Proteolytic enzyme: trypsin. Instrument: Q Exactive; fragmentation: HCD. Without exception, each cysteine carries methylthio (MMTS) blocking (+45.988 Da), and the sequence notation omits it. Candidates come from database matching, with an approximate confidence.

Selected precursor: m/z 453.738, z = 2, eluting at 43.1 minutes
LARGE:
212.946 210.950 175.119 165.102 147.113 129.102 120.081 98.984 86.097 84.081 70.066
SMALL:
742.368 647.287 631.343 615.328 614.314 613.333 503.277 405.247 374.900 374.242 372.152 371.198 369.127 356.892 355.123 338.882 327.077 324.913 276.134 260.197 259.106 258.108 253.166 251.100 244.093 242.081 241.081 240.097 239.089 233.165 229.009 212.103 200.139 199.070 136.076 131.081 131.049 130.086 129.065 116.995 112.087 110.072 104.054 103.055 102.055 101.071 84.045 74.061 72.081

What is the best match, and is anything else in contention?
1. FQQENLK: high

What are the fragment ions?
mz,ion
84.045,E-H2O immonium
84.081,K-NH3 immonium
86.097,L/I immonium
101.071,Q immonium
102.055,E immonium
120.081,F immonium
129.102,y1-H2O+
130.086,y1-NH3+
147.113,y1+
240.097,QE-H2O internal
244.093,EN internal
258.108,QE internal
259.106,b2-NH3+
260.197,y2+
276.134,b2+
371.198,y6-H2O++
372.152,QEN internal
374.242,y3+
503.277,y4+
613.333,y5-H2O+
614.314,y5-NH3+
631.343,y5+
647.287,b5+
742.368,y6-NH3+

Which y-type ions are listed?
y1, y2, y3, y4 and y5.